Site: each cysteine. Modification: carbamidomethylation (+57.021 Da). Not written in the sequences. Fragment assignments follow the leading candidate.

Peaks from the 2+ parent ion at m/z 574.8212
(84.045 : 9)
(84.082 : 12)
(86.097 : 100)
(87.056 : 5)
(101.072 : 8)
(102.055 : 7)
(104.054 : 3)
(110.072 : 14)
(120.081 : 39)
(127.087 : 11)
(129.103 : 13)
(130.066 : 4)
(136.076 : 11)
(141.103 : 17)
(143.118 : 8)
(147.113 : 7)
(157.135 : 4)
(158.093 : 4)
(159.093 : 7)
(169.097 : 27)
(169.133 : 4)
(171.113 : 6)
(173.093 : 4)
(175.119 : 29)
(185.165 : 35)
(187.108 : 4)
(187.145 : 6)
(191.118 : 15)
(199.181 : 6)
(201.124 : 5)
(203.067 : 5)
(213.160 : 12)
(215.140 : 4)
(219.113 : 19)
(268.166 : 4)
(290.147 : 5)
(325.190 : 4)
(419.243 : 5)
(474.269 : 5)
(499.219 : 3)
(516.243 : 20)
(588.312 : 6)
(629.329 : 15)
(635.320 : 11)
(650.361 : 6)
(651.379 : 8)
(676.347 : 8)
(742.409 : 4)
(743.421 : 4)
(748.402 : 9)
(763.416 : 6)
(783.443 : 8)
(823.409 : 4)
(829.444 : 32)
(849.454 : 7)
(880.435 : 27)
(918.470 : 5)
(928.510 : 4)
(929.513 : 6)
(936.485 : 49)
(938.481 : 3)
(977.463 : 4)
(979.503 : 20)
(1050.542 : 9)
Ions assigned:
imm(L/I): 86.097
y8: 936.485
a2: 185.165
y1: 175.119
b2: 213.160
y5: 635.320
y6: 748.402
y7: 849.454
y3: 419.243
y8-H2O: 918.470
y1-NH3: 158.093
imm(M): 104.054
Candidate: LVSTLTDMIR - high, 99%
Modifications: none | Calculated monoisotopic mass: 1147.6271 Da | Intensity explained: 35% | Neutral mass: 1147.628 Da

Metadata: Sampled organism(s): Enterobacter cloacae. Conditions of this sample: strain: ATCC 23355; material: cell lysate; extract: streptavidin enrichment of click-labelled proteins. Proteins were proteolysed with trypsin. Acquisition was done on Q Exactive Plus. Peaks come from MaxQuant's processed lists, in which most multiply charged fragments are given as 1+.